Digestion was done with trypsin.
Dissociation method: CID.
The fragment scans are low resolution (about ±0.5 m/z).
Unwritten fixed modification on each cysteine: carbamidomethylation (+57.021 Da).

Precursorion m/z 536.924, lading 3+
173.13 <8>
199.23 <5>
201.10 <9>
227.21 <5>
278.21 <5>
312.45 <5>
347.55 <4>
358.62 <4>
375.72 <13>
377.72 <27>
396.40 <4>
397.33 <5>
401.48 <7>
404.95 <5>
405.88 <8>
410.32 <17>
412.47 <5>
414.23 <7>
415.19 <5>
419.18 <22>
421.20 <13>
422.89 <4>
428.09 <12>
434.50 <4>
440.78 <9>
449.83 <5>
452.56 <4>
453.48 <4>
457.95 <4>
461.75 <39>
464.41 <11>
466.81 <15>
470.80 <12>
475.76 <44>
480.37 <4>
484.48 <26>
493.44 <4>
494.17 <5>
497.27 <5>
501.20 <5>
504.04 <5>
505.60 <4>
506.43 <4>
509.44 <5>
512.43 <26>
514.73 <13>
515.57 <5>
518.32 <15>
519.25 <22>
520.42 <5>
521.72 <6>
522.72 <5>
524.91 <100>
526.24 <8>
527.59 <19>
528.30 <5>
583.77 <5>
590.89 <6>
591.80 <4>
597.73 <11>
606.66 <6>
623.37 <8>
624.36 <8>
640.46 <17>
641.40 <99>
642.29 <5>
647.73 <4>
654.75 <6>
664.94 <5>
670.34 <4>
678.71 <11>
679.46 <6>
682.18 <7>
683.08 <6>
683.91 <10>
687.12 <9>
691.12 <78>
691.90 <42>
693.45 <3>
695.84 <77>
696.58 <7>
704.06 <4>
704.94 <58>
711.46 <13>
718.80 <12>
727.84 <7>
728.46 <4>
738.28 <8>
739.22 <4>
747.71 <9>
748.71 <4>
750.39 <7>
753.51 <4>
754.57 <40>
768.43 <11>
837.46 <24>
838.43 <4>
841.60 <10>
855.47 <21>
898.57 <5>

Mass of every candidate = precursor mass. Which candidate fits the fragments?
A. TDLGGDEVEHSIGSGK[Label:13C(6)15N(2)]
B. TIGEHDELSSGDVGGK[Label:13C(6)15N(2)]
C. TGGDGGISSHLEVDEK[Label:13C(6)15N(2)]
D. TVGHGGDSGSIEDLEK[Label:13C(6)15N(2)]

TVGHGGDSGSIEDLEK[Label:13C(6)15N(2)], option D.

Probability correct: 0.99
Fragment annotation: 641.40 [y(5)]; 704.94 [y(14)^2]; 475.76 [b(11)-18^2]; 754.57 [y(6)]; 512.43 [y(4)]; 837.46 [b(10)-18]; 855.47 [b(10)]; 711.46 [b(8)]; 768.43 [b(9)]; 841.60 [y(7)]; 201.10 [b(2)]; 449.83 [y(8)^2]; 397.33 [y(3)]; 642.29 [y(5) iso1]; 509.44 [b(6)]; 898.57 [y(8)]; 838.43 [b(10)-18 iso1]